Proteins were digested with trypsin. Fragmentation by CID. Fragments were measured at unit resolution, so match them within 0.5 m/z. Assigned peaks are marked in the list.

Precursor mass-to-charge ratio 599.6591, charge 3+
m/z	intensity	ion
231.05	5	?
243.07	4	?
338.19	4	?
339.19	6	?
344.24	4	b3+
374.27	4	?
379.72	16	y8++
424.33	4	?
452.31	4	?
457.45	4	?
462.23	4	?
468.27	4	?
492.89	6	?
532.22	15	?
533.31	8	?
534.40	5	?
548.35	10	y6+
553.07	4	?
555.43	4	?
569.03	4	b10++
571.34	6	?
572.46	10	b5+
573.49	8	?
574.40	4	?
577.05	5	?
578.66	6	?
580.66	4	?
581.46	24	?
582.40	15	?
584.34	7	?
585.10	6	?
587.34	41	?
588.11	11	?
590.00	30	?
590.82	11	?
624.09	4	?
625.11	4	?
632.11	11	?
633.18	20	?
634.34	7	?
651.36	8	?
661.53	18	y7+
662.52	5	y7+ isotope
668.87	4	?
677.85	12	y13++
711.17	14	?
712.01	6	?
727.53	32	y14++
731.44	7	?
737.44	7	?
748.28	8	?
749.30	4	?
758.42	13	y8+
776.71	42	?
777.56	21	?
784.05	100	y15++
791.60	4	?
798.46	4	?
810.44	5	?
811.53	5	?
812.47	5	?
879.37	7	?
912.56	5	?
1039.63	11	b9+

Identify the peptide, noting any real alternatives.
TELVEKPELPLSGAADK
Match probability: 0.99

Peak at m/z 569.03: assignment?
For m/z 569.03, the assignment is b10++: the first 10 residues (TELVEKPELP), charge 2+.

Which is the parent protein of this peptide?
AAA+ ATPase domain-containing protein (SAMN02745229_03648, A0A1M6E3N7, Butyrivibrio fibrisolvens), residues 286 to 302.